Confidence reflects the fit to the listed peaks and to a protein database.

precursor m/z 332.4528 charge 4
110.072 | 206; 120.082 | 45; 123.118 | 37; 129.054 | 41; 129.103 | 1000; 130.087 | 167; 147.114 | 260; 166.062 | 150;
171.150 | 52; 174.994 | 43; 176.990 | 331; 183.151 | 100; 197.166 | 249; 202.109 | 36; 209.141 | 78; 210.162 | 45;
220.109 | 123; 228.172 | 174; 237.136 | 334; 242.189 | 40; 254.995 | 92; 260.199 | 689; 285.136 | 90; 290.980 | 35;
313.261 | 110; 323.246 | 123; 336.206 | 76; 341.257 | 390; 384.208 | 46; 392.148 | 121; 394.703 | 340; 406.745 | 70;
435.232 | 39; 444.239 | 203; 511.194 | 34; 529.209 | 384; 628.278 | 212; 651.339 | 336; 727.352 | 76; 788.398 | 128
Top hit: KVLVVHFEDLK
Certainty: 99%
Alternatives: none in contention
Elemental formula: C63H103N15O16
Precursor error: +8.6 ppm
Share of listed intensity explained: 76%
Precursor neutral mass: 1325.782 Da
Matched peaks:
147.114 → y1 +K
260.199 → y2 +L
651.339 → y5 +FED
788.398 → y6 +H
394.703 → y6^2
444.239 → y7^2 +V
228.172 → b2 +KV
341.257 → b3 +L
129.103 → y1-H2O
130.087 → y1-NH3
242.189 → y2-H2O
435.232 → y7-H2O^2
210.162 → b2-H2O
323.246 → b3-H2O
313.261 → a3
209.141 → int(VH-CO)
237.136 → int(VH)
285.136 → int(HF)
336.206 → int(VVH)
384.208 → int(VHF)
392.148 → int(FED)
529.209 → int(HFED)
110.072 → H immonium
120.082 → F immonium

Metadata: Taxon: Homo sapiens. Enzyme used for proteolysis: trypsin. Fragmentation mode: HCD.